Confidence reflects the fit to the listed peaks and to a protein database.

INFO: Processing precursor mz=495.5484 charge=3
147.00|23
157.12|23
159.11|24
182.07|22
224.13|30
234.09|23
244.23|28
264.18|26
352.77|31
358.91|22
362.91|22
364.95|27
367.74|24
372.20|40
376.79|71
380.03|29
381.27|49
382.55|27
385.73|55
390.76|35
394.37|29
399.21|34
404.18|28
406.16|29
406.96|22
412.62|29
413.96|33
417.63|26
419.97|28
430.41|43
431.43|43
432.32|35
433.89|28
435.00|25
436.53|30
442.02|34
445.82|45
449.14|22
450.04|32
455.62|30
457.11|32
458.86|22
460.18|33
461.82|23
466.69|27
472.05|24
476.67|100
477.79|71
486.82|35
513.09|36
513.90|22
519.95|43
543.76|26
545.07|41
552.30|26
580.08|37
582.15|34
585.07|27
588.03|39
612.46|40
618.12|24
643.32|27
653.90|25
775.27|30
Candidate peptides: not identified
Precursor neutral mass: 1483.623 Da

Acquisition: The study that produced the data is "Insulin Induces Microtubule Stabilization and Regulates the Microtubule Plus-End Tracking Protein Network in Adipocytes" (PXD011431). Organisms in this study: Rattus norvegicus and Mus musculus. Fragment m/z values are accurate only to about 0.5.